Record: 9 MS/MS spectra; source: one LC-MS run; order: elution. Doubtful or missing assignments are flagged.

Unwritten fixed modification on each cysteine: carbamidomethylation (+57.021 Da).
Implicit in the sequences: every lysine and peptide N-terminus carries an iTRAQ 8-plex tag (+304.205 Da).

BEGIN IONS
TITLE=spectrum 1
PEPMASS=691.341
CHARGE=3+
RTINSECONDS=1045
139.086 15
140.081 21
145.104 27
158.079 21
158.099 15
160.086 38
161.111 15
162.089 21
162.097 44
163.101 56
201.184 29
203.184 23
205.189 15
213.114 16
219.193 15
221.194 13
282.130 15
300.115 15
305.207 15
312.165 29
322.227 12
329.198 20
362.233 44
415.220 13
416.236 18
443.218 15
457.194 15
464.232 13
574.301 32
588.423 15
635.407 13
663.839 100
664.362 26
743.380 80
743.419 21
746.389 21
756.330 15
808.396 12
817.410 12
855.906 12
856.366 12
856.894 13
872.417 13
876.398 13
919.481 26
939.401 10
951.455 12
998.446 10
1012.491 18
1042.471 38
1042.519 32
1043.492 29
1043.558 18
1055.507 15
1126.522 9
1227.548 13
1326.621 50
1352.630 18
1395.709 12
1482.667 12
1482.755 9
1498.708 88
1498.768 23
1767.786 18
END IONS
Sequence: no peptide assigned
Observed mass: 2071.001 Da

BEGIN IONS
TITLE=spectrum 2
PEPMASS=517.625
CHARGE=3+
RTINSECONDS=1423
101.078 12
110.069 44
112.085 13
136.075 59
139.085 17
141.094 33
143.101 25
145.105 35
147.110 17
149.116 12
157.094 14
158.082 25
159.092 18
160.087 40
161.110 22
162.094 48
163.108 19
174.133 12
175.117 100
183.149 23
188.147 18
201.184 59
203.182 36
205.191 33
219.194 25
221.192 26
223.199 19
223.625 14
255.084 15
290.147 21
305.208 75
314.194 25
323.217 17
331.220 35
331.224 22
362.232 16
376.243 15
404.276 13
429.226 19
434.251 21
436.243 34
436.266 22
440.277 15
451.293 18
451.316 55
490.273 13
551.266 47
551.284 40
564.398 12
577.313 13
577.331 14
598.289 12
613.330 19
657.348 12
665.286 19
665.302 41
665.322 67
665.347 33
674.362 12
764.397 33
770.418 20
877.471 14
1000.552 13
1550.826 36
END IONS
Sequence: unidentified
Observed mass: 1549.853 Da

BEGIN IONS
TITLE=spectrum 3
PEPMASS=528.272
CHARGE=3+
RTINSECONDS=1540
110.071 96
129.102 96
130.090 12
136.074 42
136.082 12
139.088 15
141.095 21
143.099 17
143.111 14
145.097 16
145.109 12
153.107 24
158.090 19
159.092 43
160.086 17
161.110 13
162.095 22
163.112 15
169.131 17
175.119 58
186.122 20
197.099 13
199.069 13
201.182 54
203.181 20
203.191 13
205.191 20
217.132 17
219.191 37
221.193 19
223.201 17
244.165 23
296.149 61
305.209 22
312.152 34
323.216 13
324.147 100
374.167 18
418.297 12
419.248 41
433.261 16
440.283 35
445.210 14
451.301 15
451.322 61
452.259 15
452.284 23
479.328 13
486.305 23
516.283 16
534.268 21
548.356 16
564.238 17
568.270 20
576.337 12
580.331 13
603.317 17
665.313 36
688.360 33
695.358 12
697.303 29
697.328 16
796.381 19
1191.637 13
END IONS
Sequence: FQNSHMDMLR (likely, 70%); or other (unlikely, 30%)
Observed mass: 1581.794 Da
Marked peaks:
110.071,immonium H
158.090,y1-17
175.119,y1
419.248,y3
445.210,y7^2+
452.284,b1
534.268,y4
580.331,b2
665.313,y5

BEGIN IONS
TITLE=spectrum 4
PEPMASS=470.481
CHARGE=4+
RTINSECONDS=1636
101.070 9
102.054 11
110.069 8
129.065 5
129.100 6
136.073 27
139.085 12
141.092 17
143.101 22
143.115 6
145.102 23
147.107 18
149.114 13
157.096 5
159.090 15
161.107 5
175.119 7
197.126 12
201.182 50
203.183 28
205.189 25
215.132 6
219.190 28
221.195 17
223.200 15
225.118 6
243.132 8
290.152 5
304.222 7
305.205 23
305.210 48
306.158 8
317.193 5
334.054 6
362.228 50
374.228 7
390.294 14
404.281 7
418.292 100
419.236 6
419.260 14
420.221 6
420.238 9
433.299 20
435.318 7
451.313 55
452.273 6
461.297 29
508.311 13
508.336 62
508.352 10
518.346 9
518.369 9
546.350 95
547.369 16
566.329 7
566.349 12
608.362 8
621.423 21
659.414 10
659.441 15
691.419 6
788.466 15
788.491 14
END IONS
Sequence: no confident match
Observed mass: 1877.895 Da

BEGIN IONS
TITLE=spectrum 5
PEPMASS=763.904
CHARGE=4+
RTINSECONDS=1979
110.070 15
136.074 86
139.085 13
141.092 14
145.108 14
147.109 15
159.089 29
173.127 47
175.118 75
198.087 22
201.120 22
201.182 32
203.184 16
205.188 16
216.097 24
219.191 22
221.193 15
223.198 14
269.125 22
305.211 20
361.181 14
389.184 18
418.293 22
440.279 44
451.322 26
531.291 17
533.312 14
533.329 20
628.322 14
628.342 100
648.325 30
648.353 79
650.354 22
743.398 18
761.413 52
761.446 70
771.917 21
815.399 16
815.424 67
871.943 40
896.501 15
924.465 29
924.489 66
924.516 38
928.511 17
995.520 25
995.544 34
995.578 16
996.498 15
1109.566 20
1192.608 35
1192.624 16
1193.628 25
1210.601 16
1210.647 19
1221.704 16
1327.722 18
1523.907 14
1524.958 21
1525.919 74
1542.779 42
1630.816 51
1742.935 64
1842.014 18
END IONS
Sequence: QENKDSLSENMDAFEKVR (unlikely, 30%); or other (likely, 70%)
Observed mass: 3051.587 Da
Marked peaks:
175.118,y1
305.211,whole tag
648.353,a3
650.354,y8^2+
815.424,y11^2+
871.943,y12^2+
1109.566,b14^2+
1542.779,y10
1742.935,y12

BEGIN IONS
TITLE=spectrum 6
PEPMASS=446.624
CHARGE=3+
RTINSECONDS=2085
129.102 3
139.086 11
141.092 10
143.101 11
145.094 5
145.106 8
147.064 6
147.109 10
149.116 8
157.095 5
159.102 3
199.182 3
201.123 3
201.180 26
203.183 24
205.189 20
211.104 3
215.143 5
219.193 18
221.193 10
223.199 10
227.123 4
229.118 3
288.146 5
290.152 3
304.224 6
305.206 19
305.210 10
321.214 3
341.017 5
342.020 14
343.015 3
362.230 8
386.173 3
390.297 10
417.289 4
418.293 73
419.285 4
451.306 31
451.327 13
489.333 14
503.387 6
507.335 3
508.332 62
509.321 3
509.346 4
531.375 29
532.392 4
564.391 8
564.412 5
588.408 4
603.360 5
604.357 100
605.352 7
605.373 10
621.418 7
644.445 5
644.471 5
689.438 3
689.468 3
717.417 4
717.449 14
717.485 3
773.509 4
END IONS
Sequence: LADLLGK (likely, 75%); or other (unlikely, 25%)
Observed mass: 1336.850 Da
Marked peaks:
201.123,internal-DL-28
229.118,internal-DL
305.210,whole tag
390.297,a1
418.293,b1
451.327,y1
489.333,b2
508.332,y2
604.357,b3
621.418,y3
717.449,b4
717.485,y4-17

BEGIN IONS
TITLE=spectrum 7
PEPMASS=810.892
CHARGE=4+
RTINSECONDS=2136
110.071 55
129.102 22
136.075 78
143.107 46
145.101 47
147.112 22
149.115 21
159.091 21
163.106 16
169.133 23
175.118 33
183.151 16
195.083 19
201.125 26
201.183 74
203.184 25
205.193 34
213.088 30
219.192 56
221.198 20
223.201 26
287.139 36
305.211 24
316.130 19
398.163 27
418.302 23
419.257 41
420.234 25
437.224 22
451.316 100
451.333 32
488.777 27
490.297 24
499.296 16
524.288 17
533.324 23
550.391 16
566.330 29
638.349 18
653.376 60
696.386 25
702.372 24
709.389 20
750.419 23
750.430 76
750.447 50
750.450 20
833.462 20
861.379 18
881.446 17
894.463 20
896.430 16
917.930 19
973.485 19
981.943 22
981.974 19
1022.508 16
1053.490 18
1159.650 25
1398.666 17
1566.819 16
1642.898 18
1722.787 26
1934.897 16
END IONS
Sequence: no peptide assigned
Observed mass: 3239.539 Da

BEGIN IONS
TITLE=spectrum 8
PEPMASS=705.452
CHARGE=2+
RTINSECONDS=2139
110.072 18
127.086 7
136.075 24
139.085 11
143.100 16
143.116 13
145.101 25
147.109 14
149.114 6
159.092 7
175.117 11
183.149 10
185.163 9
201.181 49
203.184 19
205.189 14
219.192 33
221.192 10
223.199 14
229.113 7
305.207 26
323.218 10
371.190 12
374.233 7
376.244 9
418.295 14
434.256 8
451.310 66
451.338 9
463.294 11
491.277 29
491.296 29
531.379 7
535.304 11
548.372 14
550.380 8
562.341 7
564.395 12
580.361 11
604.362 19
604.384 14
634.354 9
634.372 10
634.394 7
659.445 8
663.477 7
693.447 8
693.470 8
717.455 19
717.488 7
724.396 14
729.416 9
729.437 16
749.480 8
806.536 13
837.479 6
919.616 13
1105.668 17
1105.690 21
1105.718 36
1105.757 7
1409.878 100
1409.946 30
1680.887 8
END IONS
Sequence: LADLLEK (unlikely, 35%); or LADLIEK (unlikely, 35%); or other (unlikely, 30%)
The sequence fits with Ile and with Leu.
Observed mass: 1408.889 Da
Marked peaks for the first candidate:
418.295,b1
451.310,y1
562.341,y2-18
580.361,y2
604.362,b3
693.447,y3
717.455,b4
806.536,y4
1409.878,precursor

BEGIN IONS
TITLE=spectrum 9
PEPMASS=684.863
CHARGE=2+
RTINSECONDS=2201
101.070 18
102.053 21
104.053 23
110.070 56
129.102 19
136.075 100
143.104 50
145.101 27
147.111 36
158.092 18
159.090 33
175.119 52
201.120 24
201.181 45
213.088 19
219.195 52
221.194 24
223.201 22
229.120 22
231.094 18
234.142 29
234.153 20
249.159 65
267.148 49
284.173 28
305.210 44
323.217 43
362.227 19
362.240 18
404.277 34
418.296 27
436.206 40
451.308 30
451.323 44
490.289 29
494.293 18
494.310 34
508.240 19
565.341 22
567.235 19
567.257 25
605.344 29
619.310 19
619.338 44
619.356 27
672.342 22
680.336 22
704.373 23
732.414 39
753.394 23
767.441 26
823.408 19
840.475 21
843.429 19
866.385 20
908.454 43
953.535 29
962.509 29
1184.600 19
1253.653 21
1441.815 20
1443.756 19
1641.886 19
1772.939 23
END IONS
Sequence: no confident match
Observed mass: 1367.711 Da

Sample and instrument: Species of origin: Felis catus. Recorded for this sample: time: 7 days post-infection. Cleaved with trypsin. MS used: TripleTOF 5600.